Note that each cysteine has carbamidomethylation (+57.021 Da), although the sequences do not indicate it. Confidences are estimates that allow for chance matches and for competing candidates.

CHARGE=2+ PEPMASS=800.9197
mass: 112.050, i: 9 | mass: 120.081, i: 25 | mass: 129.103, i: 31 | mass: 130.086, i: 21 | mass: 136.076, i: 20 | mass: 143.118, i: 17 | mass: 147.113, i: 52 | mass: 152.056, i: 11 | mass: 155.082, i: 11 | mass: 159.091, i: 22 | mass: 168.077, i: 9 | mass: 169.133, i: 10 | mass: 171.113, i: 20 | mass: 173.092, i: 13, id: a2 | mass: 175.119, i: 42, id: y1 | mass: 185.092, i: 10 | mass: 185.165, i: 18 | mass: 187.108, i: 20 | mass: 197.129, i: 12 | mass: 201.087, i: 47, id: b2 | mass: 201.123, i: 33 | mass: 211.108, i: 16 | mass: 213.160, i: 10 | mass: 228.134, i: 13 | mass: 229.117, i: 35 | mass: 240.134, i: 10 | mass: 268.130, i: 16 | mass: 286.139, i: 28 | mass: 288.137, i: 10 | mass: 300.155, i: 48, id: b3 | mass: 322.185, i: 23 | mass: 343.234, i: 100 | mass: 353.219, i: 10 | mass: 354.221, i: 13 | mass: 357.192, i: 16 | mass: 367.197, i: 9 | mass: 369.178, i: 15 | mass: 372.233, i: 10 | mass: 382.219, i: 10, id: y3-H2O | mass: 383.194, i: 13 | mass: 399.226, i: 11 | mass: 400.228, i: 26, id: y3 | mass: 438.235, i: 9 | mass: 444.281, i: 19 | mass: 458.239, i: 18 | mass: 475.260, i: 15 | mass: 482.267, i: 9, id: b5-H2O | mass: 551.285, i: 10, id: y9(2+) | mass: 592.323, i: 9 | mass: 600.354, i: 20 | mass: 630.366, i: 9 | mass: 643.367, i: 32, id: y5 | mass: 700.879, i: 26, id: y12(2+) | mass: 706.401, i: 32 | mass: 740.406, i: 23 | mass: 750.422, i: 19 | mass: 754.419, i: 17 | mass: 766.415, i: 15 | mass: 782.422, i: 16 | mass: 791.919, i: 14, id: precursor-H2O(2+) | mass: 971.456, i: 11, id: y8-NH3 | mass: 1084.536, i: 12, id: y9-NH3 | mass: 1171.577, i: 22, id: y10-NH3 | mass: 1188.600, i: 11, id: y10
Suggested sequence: AEVISLTEDSRPQR
Match confidence: 0.99
Formula: C66H113N21O25 | Calculated mass: 1599.8216 Da | Precursor error: +2.0 ppm | Matched intensity: 26% | Backbone bonds with an ion: 7 of 13 | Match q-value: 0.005 | Protein: Aurora kinase (air-1, G5EDL3) | Position in protein: 16-29 | Species: Caenorhabditis elegans | Observed mass: 1599.825 Da

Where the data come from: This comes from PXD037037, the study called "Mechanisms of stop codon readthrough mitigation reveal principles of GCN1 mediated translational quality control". Organisms in this study: Caenorhabditis elegans and Homo sapiens. Digest: trypsin. Spectra were acquired by HCD fragmentation; the instrument was Q Exactive HF.